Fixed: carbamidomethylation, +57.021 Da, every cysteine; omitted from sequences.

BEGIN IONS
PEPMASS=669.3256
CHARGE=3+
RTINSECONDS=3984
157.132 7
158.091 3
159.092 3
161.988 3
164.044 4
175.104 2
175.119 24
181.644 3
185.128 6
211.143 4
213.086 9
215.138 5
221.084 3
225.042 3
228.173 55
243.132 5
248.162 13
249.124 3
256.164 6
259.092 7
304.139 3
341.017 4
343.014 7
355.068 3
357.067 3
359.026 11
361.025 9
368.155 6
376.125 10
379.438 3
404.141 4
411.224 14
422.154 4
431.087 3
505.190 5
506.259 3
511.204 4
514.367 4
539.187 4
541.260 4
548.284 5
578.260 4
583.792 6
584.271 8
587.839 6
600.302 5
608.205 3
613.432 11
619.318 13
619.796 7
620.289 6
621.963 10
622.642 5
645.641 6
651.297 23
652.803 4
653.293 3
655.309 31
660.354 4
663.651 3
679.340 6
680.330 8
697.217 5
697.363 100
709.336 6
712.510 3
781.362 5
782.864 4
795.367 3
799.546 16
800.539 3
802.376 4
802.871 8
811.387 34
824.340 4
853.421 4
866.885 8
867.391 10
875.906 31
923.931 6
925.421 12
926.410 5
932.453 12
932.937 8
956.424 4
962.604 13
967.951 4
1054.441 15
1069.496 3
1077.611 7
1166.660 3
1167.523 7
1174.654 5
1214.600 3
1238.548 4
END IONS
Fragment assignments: 175.119 [y(1)], 600.302 [y(5)], 697.363 [y(6)], 652.803 [y(12) 2+], 709.336 [y(13) 2+], 782.864 [y(14) 2+], 811.387 [y(15) 2+], 875.906 [y(16) 2+], 584.271 [y(16) 3+], 932.453 [y(17) 2+], 967.951 [y(18) 2+], 256.164 [b(3)], 158.091 [y(1)-NH3], 679.340 [y(6)-H2O], 680.330 [y(6)-NH3], 802.376 [y(15)-H2O 2+], 802.871 [y(15)-NH3 2+], 866.885 [y(16)-H2O 2+], 867.391 [y(16)-NH3 2+], 923.931 [y(17)-NH3 2+], 228.173 [a(3)], 663.651 [precursor-NH3 3+], 157.132 [int(AL-CO)], 185.128 [int(AL)], 215.138 [int(LE-CO)], 243.132 [int(LE)]
First choice: AALEGFLAALQADPPQAER with a calcium ion in place of two protons (+37.947 Da); the site is not settled (confidence 0.90)
Measured neutral mass: 2004.955 Da

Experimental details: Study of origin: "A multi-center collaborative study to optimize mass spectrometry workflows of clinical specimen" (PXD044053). The specimen is from Homo sapiens. The protein sample was treated with trypsin for digestion. Fragmentation: HCD.